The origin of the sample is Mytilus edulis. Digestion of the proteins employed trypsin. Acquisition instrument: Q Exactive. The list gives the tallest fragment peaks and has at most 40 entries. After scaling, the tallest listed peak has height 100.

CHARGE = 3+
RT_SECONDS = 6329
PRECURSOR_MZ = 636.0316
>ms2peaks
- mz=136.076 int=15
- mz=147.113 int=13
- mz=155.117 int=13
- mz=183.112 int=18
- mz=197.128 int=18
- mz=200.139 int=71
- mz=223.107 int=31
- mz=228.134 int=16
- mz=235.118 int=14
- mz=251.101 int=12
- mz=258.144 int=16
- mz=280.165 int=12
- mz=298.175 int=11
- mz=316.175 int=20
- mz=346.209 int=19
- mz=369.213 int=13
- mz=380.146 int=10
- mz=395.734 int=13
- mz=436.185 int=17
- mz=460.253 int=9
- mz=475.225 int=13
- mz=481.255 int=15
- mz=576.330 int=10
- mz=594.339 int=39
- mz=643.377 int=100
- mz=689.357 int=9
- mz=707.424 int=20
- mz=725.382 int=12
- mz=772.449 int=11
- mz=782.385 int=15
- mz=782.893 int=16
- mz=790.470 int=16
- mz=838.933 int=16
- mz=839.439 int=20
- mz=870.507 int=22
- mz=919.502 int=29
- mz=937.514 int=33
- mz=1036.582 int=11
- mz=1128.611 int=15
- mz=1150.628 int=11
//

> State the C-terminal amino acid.
That is lysine (K).

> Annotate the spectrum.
{"y1 +K": 147.11, "y3 +AQ": 346.21, "y6 +PTV": 643.38, "y8 +NL": 870.51, "b2 +HP": 235.12, "b4 +VF": 481.26, "b5 +I": 594.34, "b6 +L": 707.42, "b8 +TE": 937.51, "b9 +V": 1036.58, "b10 +N": 1150.63, "y2-NH3": 258.14, "b3-H2O": 316.18, "b5-H2O": 576.33, "b7-H2O(2+)": 395.73, "b8-H2O": 919.50, "b8-H2O(2+)": 460.25, "internal PV": 197.13, "internal NL-CO": 200.14, "internal NL": 228.13, "internal PTV-H2O": 280.17, "internal PTV": 298.18, "internal PTVA": 369.21}

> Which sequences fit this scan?
* HPVFILTEVNLPTVAQK: very high